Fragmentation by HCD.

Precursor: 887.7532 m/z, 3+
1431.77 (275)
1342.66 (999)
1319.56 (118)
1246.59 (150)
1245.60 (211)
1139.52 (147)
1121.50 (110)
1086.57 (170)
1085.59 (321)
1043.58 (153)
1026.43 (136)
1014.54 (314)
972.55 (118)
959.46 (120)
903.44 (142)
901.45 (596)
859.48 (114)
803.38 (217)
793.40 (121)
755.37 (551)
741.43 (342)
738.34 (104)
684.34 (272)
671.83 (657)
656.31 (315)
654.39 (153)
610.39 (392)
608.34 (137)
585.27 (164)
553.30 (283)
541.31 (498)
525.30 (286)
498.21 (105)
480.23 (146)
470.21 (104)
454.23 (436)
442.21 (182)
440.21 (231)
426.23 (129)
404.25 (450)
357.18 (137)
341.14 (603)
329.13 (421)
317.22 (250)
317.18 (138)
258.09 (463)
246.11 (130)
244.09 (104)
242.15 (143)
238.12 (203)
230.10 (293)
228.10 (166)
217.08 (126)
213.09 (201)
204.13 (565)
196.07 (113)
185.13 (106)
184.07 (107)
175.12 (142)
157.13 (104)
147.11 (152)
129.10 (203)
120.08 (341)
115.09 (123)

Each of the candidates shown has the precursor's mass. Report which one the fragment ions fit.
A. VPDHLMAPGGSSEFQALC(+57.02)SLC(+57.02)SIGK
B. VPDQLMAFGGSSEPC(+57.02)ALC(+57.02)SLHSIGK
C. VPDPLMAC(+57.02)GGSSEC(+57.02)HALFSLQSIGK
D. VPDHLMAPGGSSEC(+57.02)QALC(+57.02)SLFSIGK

Selected: B, VPDQLMAFGGSSEPC(+57.02)ALC(+57.02)SLHSIGK. Tally of matched b and y ions: 4 for A, 18 for B, 4 for C and 4 for D.

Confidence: confident, 98%
Annotation:
- 1342.66: y_12
- 671.83: y_12(2+)
- 341.14: internal PDQ
- 901.45: y_8
- 204.13: y_2
- 755.37: b_7
- 541.31: y_5
- 258.09: internal PC(+57.02)
- 404.25: y_4
- 454.23: internal PDQL
- 329.13: internal PC(+57.02)A
- 741.43: y_7
- 120.08: Imm-F
- 1085.59: y_10
- 656.31: internal PDQLMA
- 1014.54: y_9
- 230.10: internal PC(+57.02)-28
- 525.30: a_5
- 553.30: b_5
- 684.34: b_6
- 317.22: y_3
- 440.21: b_4
- 1245.60: y_11
- 129.10: y_1-18
- 213.09: internal PD
- 442.21: internal PC(+57.02)AL
- 585.27: internal PDQLM
- 654.39: y_6
- 147.11: y_1
- 242.15: internal QL
- 357.18: internal DQL
- 217.08: internal SE
- 959.46: b_9
- 185.13: internal AL
- 498.21: internal C(+57.02)SLH
- 157.13: internal AL-28
- 244.09: internal DQ